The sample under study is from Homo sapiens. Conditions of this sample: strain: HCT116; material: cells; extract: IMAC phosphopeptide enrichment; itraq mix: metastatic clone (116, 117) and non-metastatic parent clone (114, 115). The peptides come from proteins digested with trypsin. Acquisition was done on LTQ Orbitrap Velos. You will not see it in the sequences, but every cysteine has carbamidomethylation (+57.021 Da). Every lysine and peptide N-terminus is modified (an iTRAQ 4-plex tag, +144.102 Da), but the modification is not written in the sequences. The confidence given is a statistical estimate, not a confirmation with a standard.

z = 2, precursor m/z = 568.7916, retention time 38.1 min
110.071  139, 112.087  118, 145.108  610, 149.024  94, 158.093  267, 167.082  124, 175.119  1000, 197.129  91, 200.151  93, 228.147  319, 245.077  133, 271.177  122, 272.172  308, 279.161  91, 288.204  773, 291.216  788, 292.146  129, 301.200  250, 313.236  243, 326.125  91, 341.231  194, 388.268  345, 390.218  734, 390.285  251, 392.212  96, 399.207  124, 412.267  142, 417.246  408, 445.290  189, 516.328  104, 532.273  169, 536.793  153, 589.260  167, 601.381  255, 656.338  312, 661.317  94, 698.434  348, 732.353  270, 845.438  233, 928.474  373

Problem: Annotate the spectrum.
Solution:
175.119: y1 +R
288.204: y2 +L
417.246: y3 +E
532.273: y4 +D
661.317: y5 +E
732.353: y6 +A
845.438: y7 +L
292.146: b1 +M[Oxidation]
158.093: y1-NH3
271.177: y2-NH3
341.231: b2-CH4SO
412.267: b3-CH4SO
656.338: b5-CH4SO
536.793: prec-CH4SO++
112.087: immonium R-NH3
145.108: intact tag

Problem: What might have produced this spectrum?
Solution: M[Oxidation]LAEDELR [99%]

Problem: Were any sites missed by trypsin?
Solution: Zero.